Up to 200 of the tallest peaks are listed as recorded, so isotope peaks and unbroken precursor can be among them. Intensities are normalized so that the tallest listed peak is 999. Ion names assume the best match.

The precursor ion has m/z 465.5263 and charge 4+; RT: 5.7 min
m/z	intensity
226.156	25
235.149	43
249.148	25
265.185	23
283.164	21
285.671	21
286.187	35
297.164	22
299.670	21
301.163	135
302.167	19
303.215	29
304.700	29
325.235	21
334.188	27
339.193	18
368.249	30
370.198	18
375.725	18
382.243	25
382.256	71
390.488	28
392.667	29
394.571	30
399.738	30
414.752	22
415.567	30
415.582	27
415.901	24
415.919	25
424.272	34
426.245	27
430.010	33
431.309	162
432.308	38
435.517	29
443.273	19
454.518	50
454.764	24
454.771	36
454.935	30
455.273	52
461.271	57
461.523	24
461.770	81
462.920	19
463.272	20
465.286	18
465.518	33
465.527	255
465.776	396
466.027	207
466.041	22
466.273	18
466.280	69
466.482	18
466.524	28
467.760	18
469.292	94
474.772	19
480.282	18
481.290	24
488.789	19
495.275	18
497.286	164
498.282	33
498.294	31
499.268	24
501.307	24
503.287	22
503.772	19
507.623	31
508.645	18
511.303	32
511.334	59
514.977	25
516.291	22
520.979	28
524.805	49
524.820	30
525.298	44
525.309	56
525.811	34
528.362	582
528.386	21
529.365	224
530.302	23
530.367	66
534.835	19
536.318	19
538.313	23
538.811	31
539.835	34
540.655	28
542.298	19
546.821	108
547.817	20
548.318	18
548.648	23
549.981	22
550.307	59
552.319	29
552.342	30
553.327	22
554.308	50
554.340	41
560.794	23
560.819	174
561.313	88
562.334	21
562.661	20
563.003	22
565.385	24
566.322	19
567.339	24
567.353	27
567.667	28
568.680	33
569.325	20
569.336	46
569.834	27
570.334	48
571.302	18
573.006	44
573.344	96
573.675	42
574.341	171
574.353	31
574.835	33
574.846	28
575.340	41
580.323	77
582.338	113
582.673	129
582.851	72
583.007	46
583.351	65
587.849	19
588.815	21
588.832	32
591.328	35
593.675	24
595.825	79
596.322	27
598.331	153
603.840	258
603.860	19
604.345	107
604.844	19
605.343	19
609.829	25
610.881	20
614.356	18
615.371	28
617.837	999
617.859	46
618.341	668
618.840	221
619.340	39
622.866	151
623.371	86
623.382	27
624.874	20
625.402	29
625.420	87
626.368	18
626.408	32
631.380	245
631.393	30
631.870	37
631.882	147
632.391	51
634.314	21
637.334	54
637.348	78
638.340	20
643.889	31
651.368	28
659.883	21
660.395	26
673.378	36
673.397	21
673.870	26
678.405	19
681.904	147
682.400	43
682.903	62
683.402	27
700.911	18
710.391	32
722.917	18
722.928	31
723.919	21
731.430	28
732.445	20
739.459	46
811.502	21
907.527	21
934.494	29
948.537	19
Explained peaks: PK internal = 226.156, b5++ = 249.148, y2-NH3 = 286.187, b6++ = 299.670, b3 = 301.163, b3 isotope = 302.167, y2 = 303.215, y5-NH3++ = 304.700, b7-H2O++ = 339.193, y14++++ = 390.488, PRTA internal = 426.245, y3 = 431.309, y3 isotope = 432.308, y12+++ = 454.935, precursor-NH3++++ = 461.271, precursor-NH3++++ isotope = 461.523, precursor++++ = 465.527, precursor++++ isotope = 465.776, precursor++++ 2nd isotope = 466.027, precursor++++ 3rd isotope = 466.280, a5 = 469.292, b9++ = 474.772, b5 = 497.286, b5 isotope = 498.294, y4-NH3 = 511.334, b10-H2O++ = 516.291, b10++ = 525.298, y4 = 528.362, y4 isotope = 529.365, y4 2nd isotope = 530.367, b11++ = 560.819, b16+++ = 562.334, a6 = 570.334, y10-NH3++ = 574.341, y10-NH3++ isotope = 574.846, b6-H2O = 580.323, y10++ = 582.851, y10++ isotope = 583.351, b6 = 598.331, b12++ = 617.837, b12++ isotope = 618.341, b12++ 2nd isotope = 618.840, b12++ 3rd isotope = 619.340, y11-NH3++ = 622.866, y11-NH3++ isotope = 623.371, y5 = 625.420, y11++ = 631.380, y11++ isotope = 631.882, PPRTAN internal = 637.348, y12-NH3++ = 673.397, y12++ = 681.904, y12++ isotope = 682.400, y12++ 2nd isotope = 682.903, y12++ 3rd isotope = 683.402, y13-NH3++ = 722.928, y13++ = 731.430, y6 = 739.459, b9 = 948.537
Match: SGRPVTPPRTANPPKKR
Est. probability: 99%
Mods: none
Chemical formula: C80H139N29O22
Precursor mass error: +6.0 ppm
Matched intensity: 59%
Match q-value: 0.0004
Organism: Mus musculus
Observed mass: 1858.076 Da

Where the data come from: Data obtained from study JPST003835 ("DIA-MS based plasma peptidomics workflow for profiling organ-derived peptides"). The sample derives from Mus musculus. Experimental condition: material: liver; extract: endogenous peptide extract. These are peptides measured without any protease digest. The instrument in this experiment was timsTOF HT.